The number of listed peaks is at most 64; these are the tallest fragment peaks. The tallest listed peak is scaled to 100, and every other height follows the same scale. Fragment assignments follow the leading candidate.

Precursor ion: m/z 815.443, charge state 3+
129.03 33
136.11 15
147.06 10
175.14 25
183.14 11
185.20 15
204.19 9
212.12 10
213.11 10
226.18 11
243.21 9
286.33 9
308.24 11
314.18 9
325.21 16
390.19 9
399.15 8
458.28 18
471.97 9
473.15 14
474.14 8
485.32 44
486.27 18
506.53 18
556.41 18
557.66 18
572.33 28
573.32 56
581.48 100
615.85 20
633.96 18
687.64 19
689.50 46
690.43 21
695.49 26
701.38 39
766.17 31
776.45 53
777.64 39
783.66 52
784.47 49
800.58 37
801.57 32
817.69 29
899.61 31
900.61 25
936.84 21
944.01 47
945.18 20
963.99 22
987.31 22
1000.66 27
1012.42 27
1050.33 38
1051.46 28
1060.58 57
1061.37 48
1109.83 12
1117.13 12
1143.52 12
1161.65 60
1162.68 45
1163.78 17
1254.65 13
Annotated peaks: y1 = 175.14 | y6 = 701.38 | y7 = 800.58 | y8 = 899.61 | y17 2+ = 987.31 | b11 = 1254.65 | y4-H2O = 458.28 | y5-NH3 or b5-NH3 = 556.41 | y5 or b5 = 573.32 | y16 2+ or b16 2+ = 936.84 | immonium Y = 136.11
Ranking:
  IDDQTVKVINQYQVVKPTAER: 99%
PTMs: none
Calculated mass: 2443.3071 Da
Backbone bonds with an ion: 6 of 20
From protein: Ubiquitin carboxyl-terminal hydrolase 10 (USP10, Q14694)
Location: 765-785
Precursor neutral mass: 2443.307 Da
Stretches of unproven order: I1-Q4, T5-Q11, Y12-Q13, K16-E20

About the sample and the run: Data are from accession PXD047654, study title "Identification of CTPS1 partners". The sample derives from Homo sapiens. Protease used: trypsin. The spectra come from Orbitrap Fusion, and fragmentation was by HCD. Low-resolution MS/MS; allow 0.5 m/z on fragment masses.